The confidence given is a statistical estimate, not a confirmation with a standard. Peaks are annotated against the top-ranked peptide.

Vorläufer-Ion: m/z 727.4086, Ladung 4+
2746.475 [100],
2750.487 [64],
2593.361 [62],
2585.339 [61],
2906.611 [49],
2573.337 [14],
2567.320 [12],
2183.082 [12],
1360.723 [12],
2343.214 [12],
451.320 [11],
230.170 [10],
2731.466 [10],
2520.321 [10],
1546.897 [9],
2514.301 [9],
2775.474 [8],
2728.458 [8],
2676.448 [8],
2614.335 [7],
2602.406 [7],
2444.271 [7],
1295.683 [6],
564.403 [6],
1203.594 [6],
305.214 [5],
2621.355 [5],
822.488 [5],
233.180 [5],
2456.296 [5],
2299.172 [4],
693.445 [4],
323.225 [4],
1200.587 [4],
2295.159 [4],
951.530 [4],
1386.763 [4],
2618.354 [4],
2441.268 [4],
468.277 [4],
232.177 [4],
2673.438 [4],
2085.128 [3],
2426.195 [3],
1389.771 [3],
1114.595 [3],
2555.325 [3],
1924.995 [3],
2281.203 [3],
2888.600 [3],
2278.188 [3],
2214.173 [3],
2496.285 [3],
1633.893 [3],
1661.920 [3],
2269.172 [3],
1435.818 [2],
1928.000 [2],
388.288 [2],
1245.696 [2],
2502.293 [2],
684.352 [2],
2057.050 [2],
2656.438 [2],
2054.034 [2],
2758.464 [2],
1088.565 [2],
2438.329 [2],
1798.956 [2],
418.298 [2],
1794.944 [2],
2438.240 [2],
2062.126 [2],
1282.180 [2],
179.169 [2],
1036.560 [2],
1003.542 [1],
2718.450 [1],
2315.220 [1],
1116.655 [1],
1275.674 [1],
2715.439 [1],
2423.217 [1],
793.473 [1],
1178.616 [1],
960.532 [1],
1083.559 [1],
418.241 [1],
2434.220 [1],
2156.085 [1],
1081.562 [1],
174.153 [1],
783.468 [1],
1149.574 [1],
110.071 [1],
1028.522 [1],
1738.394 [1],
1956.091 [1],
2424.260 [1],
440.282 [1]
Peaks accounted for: whole tag at 305.21 | a1 at 440.28 | y1 at 451.32 | b1 at 468.28 | y2 at 564.40 | b3 at 684.35 | y3 at 693.45 | y4 at 822.49 | y5 at 951.53 | y6 at 1114.60 | b4 at 1116.66 | b5 at 1245.70 | b6 at 1360.72 | y7 at 1546.90 | y8 at 1661.92 | b8 at 1956.09 | b9 at 2085.13 | b10 at 2214.17 | a11 at 2315.22 | b11 at 2343.21 | b12 at 2456.30 | prec at 2906.61
First choice: (tmtpro)-YSEK(tmtpro)EDK(tmtpro)YEEEIK(tmtpro), 90%
Modified residues: a TMTpro tag on the N-terminus, a TMTpro tag on K4, a TMTpro tag on K7 and a TMTpro tag on K13
Calculated mass: 2905.6067 Da
Backbone bonds with an ion: 11 of 12
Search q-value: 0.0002
From protein: Tropomyosin alpha-4 chain (Tpm4, P09495)
Organism: Rattus norvegicus
Residues whose order the peaks leave open: S2-E3

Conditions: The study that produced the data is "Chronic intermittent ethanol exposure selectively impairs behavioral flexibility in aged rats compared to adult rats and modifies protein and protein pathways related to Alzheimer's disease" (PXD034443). The sample was prepared from Rattus norvegicus. Conditions of this sample: material: hippocampus; time: aged (70 weeks old at start); tmt mix: ethanol gavage and water gavage rats; fraction: 23. The digesting enzyme was trypsin. MS/MS acquired on Q Exactive HF.